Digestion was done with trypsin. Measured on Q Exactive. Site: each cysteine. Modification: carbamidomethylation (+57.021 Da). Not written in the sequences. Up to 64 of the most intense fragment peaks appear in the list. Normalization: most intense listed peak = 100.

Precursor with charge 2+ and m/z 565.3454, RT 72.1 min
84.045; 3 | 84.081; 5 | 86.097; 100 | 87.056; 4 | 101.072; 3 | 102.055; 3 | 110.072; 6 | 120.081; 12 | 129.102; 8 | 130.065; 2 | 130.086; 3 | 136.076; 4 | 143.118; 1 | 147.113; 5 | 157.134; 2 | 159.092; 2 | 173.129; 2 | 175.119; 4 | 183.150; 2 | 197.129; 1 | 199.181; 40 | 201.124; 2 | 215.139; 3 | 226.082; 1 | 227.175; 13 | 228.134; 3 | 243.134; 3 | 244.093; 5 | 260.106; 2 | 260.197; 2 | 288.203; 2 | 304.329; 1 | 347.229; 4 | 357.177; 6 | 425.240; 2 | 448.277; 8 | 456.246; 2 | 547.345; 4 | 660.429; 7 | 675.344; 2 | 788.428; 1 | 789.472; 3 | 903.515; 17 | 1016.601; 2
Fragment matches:
84.045 imm E-H2O
84.081 imm K-NH3
86.097 imm L/I
87.056 imm N
102.055 imm E
129.102 y1-H2O
130.086 y1-NH3
147.113 y1
173.129 internal VT-CO
199.181 a2
201.124 internal VT
215.139 internal EL-CO
226.082 internal NE-H2O
227.175 b2
228.134 internal LN
243.134 internal EL
244.093 internal NE
260.197 y2
347.229 y3
357.177 internal LNE
448.277 y4
456.246 internal NELV
547.345 y5
660.429 y6
789.472 y7
903.515 y8
1016.601 y9
Interpretation: LLNELVTSIK
Chance of being right: 99%
Other possibilities: none in contention
Calculated mass: 1128.6754 Da
Matched intensity: 84%
Cleavages seen: 9 of 9
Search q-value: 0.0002
Order not shown by the fragments: none